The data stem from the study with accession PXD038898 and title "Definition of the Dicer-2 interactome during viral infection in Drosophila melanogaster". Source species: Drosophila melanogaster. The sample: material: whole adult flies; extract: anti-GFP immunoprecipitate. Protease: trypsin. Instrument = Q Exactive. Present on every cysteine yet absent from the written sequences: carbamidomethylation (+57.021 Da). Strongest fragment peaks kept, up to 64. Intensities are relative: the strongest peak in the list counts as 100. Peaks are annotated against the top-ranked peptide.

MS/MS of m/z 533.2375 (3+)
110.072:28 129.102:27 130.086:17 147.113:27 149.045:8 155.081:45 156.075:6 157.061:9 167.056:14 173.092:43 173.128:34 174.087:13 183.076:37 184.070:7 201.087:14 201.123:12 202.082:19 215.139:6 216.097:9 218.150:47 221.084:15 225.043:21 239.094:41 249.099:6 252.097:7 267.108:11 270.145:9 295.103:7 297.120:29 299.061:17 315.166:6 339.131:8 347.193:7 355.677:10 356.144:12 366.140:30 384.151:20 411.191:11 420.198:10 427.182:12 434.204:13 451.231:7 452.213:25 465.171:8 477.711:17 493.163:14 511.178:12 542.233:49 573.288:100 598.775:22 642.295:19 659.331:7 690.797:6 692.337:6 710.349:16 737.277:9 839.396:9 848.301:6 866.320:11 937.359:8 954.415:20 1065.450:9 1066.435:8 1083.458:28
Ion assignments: 110.07 = Imm-H | 129.10 = y1-H2O | 130.09 = y1-NH3 | 147.11 = y1 | 173.09 = a2 | 174.09 = internal NS-CO | 183.08 = b2-H2O | 184.07 = internal NS-H2O | 201.09 = b2 | 201.12 = y2-NH3 | 202.08 = internal NS | 218.15 = y2 | 249.10 = internal EH-H2O | 267.11 = internal EH | 297.12 = b3-H2O | 315.17 = internal NSI | 347.19 = y3 | 355.68 = y6²⁺ | 356.14 = internal PEE | 384.15 = b4-H2O | 411.19 = y7-H2O²⁺ | 420.20 = y7²⁺ | 427.18 = internal PEEA | 477.71 = y8²⁺ | 511.18 = internal EDEH | 542.23 = y9²⁺ | 573.29 = y5 | 598.78 = y10²⁺ | 642.30 = y11²⁺ | 690.80 = y12-NH3²⁺ | 692.34 = y6-H2O | 710.35 = y6 | 839.40 = y7 | 954.42 = y8 | 1065.45 = y9-H2O | 1066.44 = y9-NH3 | 1083.46 = y9
Candidate sequences:
1) EANSIEDEHPEEAK	99%
Modifications: none
Explained intensity: 65%
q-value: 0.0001
Source protein: Spectrin beta chain (beta-Spec, Q00963)
Precursor neutral mass: 1596.691 Da